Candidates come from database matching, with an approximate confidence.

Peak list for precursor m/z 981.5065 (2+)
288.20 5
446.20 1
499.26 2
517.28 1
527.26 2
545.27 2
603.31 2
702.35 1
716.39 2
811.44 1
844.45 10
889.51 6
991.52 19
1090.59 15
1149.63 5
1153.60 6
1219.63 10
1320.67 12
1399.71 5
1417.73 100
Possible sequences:
1) VGAGPYPTEVFGALAEDLR, 0.99
PTMs: none; Chemical formula: C89H136N22O28; Calculated monoisotopic mass: 1960.9894 Da; Cleavages seen: 9 of 18; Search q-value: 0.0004; From protein: Adenylosuccinate synthetase (PPAR00522_LOCUS1097, A0A7S0UPU2); Residues: 321-339; Residues whose order the peaks leave open: V1-Y6, G12-A13, A15-D17, L18-R19
Peak labels:
288.20: y2 +LR
603.31: y5 +AED
716.39: y6 +L
844.45: y8 +GA
991.52: y9 +F
1090.59: y10 +V
1219.63: y11 +E
1320.67: y12 +T
1417.73: y13 +P
545.27: b6
1399.71: y13-H2O
527.26: b6-H2O
517.28: a6

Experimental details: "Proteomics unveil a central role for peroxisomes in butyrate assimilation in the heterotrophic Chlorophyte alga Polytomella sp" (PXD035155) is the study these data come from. This sample is of Polytomella sp. SAG 198.80 origin. Conditions of this sample: strain: SAG 198.80; material: cells; medium: HAP medium with acetate (1 gC/L); time: exponential growth phase. For digestion, trypsin was used. Spectrometer: Q Exactive HF.